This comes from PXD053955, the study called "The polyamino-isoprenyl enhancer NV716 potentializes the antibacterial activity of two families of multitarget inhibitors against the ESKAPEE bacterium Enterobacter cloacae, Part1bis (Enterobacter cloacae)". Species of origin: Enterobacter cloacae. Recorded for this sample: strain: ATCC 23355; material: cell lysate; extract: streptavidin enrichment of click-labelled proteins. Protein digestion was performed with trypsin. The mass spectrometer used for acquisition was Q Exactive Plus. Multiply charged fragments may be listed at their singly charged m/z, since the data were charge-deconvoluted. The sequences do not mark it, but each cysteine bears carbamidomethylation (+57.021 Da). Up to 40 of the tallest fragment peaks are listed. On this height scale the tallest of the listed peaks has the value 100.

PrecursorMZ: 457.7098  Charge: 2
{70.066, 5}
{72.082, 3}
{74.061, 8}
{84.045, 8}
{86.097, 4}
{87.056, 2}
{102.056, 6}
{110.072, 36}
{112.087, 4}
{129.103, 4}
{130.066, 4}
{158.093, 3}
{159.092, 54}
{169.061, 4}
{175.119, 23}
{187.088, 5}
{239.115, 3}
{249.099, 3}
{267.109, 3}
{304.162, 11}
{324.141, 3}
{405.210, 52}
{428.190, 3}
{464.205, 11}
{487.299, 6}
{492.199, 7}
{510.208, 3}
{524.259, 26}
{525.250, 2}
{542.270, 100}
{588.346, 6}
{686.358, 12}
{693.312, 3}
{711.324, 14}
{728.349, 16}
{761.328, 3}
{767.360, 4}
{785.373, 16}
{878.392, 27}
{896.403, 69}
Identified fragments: Imm-T = 74.061 | Imm-E-H2O = 84.045 | a1 = 102.056 | Imm-H = 110.072 | Imm-R-NH3 = 112.087 | y1-NH3 = 158.093 | Imm-W = 159.092 | b2-H2O = 169.061 | y1 = 175.119 | HT internal = 239.115 | y2 = 304.162 | y3 = 405.210 | b4-H2O = 492.199 | b4 = 510.208 | y4-H2O = 524.259 | y4 = 542.270 | y5-NH3 = 711.324 | y5 = 728.349 | y6-H2O = 767.360 | y6 = 785.373
Candidates: {"EGWHTER": "confident, 99%"}
Mods: none
Share of listed intensity explained: 69%
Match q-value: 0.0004
Protein: M20 family metallopeptidase (HWQ14_21415, A0A7H8UJM7)
Location: 40-46
Taxon: Enterobacter cloacae
Neutral mass: 913.405 Da
Stretches of unproven order: none